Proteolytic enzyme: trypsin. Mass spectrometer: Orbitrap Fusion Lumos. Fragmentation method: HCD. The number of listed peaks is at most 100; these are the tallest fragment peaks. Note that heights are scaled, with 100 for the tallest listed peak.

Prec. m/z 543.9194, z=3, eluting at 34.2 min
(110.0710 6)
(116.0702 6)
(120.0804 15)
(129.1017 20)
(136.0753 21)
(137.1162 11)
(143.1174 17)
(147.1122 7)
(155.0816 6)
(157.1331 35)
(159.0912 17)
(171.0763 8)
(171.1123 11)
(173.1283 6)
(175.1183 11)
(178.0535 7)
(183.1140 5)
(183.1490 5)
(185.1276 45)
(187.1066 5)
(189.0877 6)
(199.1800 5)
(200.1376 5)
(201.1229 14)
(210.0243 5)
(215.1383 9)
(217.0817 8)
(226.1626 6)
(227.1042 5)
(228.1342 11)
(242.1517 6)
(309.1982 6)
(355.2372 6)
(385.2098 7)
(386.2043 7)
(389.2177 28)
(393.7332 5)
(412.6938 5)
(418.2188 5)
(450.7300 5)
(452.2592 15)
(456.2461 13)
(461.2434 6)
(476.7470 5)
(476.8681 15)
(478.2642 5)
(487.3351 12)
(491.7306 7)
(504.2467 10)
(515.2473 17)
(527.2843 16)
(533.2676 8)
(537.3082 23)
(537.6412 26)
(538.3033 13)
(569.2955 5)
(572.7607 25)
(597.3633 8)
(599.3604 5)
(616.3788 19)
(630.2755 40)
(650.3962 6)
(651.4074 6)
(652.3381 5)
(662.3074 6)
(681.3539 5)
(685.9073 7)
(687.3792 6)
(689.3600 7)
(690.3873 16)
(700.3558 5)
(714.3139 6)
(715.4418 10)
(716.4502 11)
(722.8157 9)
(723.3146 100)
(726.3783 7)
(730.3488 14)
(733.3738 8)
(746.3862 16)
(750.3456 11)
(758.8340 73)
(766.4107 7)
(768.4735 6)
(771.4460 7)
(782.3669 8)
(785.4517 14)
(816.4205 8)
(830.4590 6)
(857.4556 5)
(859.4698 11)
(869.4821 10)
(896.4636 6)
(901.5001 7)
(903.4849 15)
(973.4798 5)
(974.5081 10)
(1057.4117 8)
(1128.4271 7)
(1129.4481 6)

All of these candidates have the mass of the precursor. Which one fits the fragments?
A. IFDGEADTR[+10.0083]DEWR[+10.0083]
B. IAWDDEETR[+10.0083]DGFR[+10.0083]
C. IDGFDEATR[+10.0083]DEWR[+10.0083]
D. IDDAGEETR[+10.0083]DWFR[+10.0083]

Answer: B
Series b and y, matched ions: 4 for A, 10 for B, 4 for C and 5 for D.

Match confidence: 99%
Fragment ions: y3 (389.2177), y4 (504.2467), y6++ (386.2043), y7++ (450.7300), y8++ (515.2473), y9++ (572.7607), y10++ (630.2755), y12++ (758.8340), b2 (185.1276), b12++ (723.3146), y5-H2O (652.3381), b12-H2O++ (714.3139), a2 (157.1331), imm(F) (120.0804), imm(W) (159.0912)